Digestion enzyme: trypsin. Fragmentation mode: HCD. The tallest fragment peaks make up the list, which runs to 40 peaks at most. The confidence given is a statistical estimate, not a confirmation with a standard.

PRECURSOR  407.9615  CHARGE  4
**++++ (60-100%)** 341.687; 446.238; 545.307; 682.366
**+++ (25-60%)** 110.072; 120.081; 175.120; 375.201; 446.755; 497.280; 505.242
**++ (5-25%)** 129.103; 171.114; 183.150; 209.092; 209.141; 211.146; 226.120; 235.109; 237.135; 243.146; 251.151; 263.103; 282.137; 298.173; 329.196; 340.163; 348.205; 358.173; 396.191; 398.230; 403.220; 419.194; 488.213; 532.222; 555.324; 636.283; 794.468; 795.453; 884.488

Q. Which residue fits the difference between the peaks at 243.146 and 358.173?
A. Gap of 115.027 observed, consistent with residue mass 115.027 for aspartate (D).

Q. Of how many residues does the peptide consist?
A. 14 amino acid residues.

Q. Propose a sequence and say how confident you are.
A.
1. NKDFMTPLHVAAER - high, 99%

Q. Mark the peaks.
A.
446.238: y4
545.307: y5
341.687: y6++
682.366: y6
446.755: y8++
110.072: imm(H)
505.242: b4
175.120: y1
497.280: y9++
375.201: y3
120.081: imm(F)
348.205: internal PLH
795.453: y7
183.150: internal PL-CO
358.173: b3
636.283: b5
209.141: internal HV-CO
398.230: y7++
251.151: internal LH
298.173: y8+++
237.135: internal HV
243.146: b2
340.163: b3-H2O
226.120: b2-NH3
235.109: internal DF-CO
211.146: internal PL
171.114: internal VA
263.103: internal DF
488.213: b4-NH3

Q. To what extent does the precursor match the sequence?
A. The theoretical m/z is 407.9608, which gives an error of +1.7 ppm.